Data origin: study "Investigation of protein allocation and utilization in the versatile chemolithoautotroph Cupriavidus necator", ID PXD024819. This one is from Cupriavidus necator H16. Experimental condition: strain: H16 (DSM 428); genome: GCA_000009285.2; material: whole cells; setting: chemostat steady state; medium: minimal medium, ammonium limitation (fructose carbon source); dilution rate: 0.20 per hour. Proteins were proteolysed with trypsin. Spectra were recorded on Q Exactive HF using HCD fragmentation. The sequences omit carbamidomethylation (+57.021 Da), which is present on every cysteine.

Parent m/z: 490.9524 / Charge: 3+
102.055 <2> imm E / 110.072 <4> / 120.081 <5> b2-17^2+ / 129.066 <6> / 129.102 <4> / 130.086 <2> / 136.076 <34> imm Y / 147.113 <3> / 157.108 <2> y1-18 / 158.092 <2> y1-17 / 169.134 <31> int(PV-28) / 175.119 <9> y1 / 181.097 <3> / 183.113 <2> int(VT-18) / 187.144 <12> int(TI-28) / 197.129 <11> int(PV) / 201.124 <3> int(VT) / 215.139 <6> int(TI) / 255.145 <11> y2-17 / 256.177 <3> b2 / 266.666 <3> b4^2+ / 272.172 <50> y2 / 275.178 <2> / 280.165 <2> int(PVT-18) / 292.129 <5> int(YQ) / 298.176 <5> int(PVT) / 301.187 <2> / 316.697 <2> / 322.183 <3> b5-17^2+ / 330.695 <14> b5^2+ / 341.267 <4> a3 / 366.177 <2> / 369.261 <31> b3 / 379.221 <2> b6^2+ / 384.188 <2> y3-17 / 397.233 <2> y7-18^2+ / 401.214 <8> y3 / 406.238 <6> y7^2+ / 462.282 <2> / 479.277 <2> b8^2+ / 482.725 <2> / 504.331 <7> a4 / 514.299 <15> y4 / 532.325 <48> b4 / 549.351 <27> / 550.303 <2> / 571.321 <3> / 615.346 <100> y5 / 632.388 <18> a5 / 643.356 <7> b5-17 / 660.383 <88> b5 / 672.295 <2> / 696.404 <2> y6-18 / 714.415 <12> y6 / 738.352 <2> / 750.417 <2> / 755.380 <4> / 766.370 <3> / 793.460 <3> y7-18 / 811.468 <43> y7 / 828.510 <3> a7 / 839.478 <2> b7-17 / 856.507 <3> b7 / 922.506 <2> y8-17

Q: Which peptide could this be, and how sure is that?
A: RVIYQPVTIEPR
Confidence: high, 99%
Alternative assignments: none

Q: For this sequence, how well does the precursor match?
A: Since the calculated m/z is 490.9524, the error works out to -0.1 ppm.

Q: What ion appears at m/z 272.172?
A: m/z 272.172 represents y2, namely the last 2 residues (PR), charge 1+.